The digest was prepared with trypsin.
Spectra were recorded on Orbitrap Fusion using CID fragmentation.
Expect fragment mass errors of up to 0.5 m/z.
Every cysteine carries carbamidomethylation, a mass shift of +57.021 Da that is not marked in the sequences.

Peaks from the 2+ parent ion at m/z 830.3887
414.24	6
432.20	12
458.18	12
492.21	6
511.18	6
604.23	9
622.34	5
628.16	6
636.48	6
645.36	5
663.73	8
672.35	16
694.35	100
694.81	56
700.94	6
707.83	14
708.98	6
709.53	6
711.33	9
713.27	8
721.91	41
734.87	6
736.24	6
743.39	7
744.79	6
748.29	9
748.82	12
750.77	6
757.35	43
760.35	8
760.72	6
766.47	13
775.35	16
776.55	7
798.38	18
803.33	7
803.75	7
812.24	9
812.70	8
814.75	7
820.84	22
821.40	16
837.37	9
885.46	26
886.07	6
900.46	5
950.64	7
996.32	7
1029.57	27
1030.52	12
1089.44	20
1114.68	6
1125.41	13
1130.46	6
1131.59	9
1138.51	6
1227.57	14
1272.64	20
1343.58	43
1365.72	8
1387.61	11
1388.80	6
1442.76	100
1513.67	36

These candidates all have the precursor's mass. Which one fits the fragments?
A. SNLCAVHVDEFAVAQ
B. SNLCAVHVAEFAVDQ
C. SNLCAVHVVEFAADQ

Choose A, SNLCAVHVDEFAVAQ. Matched ions (b and y): 12 for A, 6 for B and 4 for C.

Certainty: 99%
Assigned peaks:
458.18: b4-NH3
628.16: b6-NH3
645.36: b6
672.35: b12(2+)
721.91: b13(2+)
757.35: b14(2+)
821.40: precursor-H2O(2+)
996.32: b9
1114.68: y10
1125.41: b10
1272.64: b11
1343.58: b12
1442.76: b13
1513.67: b14